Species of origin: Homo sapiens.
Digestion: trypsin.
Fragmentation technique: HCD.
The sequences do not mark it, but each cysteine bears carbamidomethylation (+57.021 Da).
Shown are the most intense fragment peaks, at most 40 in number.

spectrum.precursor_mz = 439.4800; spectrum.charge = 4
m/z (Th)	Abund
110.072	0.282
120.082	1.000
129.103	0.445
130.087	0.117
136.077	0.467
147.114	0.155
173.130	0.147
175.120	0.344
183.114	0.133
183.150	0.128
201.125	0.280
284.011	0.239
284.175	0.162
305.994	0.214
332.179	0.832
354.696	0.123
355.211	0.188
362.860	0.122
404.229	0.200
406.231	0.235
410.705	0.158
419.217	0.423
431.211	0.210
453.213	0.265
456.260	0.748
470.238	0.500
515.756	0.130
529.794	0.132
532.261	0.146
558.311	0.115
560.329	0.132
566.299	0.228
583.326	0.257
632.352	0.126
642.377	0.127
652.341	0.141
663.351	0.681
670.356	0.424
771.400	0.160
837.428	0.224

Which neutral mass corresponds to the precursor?
Multiplying (m/z − 1.00728) by 4 gives a neutral mass of 1753.891 Da.

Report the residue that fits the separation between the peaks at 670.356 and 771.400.
A residue mass of 101.048, that of threonine (T), matches the observed gap of 101.044.

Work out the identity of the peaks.
110.072 (immonium H), 120.082 (immonium F), 129.103 (y_1-H2O), 130.087 (y_1-NH3), 147.114 (y_1), 173.130 (internal-SL-CO), 183.114 (internal-SL-H2O), 201.125 (internal-SL), 284.175 (y_2), 354.696 (b_7(2+)), 355.211 (y_3), 410.705 (b_8-NH3(2+)), 419.217 (b_8(2+)), 453.213 (y_4-NH3), 470.238 (y_4), 566.299 (y_5-NH3), 583.326 (y_5), 652.341 (y_6-H2O), 670.356 (y_6), 771.400 (y_7), 837.428 (b_8)

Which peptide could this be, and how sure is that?
KGHNGTIEFTSLDAHK
How sure: 99%
Close rivals: nothing close

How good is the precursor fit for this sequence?
The calculated m/z is 439.4760, so the error is +9.2 ppm.

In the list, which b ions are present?
b7 and b8.

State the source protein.
Serine/threonine-protein kinase VRK2 (VRK2, Q86Y07), residues 208 to 223.

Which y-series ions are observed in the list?
y1, y2, y3, y4, y5, y6 and y7.